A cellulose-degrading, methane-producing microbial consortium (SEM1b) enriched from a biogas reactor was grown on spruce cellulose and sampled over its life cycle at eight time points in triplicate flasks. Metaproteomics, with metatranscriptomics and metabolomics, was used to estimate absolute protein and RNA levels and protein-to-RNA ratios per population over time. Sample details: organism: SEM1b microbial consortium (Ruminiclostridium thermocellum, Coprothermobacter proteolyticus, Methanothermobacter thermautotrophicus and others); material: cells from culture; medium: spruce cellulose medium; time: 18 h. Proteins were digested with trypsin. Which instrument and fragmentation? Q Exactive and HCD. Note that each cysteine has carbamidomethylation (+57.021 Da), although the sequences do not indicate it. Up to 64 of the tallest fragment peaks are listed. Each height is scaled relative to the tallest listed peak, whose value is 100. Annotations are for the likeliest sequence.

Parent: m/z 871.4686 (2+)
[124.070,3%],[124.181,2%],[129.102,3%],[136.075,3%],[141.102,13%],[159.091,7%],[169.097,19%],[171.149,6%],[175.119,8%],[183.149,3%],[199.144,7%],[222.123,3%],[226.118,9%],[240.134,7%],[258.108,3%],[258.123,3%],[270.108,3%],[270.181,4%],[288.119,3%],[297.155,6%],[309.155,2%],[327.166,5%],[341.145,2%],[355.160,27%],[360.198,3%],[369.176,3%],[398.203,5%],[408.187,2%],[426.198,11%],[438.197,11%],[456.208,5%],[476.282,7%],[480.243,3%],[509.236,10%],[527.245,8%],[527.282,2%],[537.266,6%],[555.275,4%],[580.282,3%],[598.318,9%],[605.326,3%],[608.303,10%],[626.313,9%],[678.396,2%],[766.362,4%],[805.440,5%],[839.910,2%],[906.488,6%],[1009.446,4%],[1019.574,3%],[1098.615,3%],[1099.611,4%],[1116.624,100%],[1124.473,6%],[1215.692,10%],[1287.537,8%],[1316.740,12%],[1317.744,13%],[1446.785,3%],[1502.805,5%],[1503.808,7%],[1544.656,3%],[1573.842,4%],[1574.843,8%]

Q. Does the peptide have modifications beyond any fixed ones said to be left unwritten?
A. No.

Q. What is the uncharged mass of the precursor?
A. Neutral mass = 2 × (m/z − 1.00728) = 1740.923 Da.

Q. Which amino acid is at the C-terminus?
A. That is arginine (R).

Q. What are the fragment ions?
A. 175.119 y1; 476.282 y4; 605.326 y5; 805.440 y7; 906.488 y8; 1019.574 y9; 1116.624 y10; 1215.692 y11; 1316.740 y12; 1502.805 y14; 1573.842 y15; 169.097 b2; 240.134 b3; 297.155 b4; 426.198 b5; 527.245 b6; 626.313 b7; 1098.615 y10-H2O; 222.123 b3-H2O; 408.187 b5-H2O; 509.236 b6-H2O; 608.303 b7-H2O; 141.102 a2; 398.203 a5; 598.318 a7; 226.118 internal PAG; 258.108 internal AGE; 270.108 internal GET-H2O; 288.119 internal GET; 355.160 internal PAGE; 456.208 internal PAGET; 555.275 internal PAGETV; 1317.744 y12+i; 1503.808 y14+i; 1574.843 y15+i

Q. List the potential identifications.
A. APAGETVPLTSIESTLR [0.99]